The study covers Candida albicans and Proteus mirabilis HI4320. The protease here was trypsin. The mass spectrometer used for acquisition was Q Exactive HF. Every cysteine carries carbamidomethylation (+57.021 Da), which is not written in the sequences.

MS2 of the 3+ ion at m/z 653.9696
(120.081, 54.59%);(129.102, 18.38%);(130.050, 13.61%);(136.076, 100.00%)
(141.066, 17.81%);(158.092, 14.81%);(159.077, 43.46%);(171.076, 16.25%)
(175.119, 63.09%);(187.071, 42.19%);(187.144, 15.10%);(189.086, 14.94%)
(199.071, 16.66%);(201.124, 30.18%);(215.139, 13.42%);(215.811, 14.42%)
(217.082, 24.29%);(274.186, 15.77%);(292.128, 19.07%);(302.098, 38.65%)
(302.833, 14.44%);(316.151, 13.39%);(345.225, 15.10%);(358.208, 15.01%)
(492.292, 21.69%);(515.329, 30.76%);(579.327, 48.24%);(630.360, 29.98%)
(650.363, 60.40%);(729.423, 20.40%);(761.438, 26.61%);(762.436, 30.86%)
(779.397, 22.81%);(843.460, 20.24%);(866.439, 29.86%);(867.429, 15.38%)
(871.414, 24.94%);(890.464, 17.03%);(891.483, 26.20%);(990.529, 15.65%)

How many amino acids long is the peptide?
The peptide is 18 residues long.

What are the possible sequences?
DAYQTLSEGESEASFAVR
Confidence: high, 99%

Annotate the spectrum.
y1+ (175.12), y2+ (274.19), y3+ (345.23), y4+ (492.29), y5+ (579.33), y6+ (650.36), y7+ (779.40), y8+ (866.44), b2+ (187.07), y1-NH3+ (158.09), a2+ (159.08), internal TL-CO (187.14), internal SE-CO (189.09), internal SE-H2O (199.07), internal LS (201.12), internal TL (215.14), internal SE (217.08), internal YQ (292.13), F immonium (120.08), Y immonium (136.08)

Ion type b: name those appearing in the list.
b2.

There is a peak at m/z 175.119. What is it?
The peak at m/z 175.119 comes from y1+, that is, the last residue (R), charge 1+.

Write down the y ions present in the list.
y1, y2, y3, y4, y5, y6, y7 and y8.

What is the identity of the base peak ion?
The annotation at m/z 136.076 is Y immonium, which stands for the immonium ion of tyrosine.